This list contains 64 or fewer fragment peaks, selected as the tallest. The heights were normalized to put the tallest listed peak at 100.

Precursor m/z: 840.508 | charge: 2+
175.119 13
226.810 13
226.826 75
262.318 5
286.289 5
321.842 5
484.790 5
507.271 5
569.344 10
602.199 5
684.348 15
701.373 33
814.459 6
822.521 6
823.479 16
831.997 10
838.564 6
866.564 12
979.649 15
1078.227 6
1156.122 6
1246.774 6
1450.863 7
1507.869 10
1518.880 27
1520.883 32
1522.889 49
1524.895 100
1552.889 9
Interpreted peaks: 175.119 -> y1, 507.271 -> y4, 701.373 -> y6, 814.459 -> y7, 1246.774 -> y8, 866.564 -> b2, 979.649 -> b3, 684.348 -> y6-NH3, 838.564 -> a2, 831.997 -> prec-NH3^2
Candidates, best first:
#1 (tmtpro)-EK(tmtpro)LPPGFQR - very strong, 99%
Calculated monoisotopic mass: 1679.0016 Da
Intensity explained: 24%
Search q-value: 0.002
Neutral mass: 1679.001 Da

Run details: Cleavage enzyme: trypsin. Analysis was carried out on Orbitrap Fusion Lumos.